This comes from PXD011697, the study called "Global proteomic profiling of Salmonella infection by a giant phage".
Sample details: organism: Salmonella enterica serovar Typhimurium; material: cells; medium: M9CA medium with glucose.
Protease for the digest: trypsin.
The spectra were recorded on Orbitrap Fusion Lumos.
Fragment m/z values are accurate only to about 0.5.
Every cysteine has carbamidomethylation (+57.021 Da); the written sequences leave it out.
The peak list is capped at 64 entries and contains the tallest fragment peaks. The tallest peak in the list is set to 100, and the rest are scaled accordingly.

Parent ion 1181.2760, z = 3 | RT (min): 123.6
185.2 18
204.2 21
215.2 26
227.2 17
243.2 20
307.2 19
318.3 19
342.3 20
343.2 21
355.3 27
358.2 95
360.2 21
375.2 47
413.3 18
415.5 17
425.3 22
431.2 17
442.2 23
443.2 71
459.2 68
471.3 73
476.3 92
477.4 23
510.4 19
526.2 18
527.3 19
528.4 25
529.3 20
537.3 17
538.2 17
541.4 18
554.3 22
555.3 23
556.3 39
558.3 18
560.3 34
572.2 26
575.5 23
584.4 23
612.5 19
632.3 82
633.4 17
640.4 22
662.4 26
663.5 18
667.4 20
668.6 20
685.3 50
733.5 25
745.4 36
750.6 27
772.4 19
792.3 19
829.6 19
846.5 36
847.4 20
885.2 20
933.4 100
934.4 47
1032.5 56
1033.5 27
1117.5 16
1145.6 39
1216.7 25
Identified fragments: y10 (933.4) | b3 (358.2) | y5 (476.3) | y7 (632.3) | b4 (471.3) | y5-NH3 (459.2) | y11 (1032.5) | b6 (685.3) | y4 (375.2) | y10 13C (934.4) | y12 (1145.6) | a5 (556.3) | y9 (846.5) | y8 (745.4) | y16(2+) (750.6) | y11 13C (1033.5) | a2 (215.2) | y13 (1216.7) | b5 (584.4) | y5 13C (477.4) | b6-H2O (667.4) | y9 13C (847.4) | b2 or y2-H2O (243.2) | y6-NH3 (558.3) | y7 13C (633.4)
Assignment: LEDIITPM[Oxidation]DVSIIGCVVNGPGEALVSTLGVTGGNK
Reliability: 50%
Lower-ranked matches: LEDLITPM[Oxidation]DVSIIGCVVNGPGEALVSTLGVTGGNK (50%)
The I/L forms fit the peaks equally well.
Precursor neutral mass: 3540.806 Da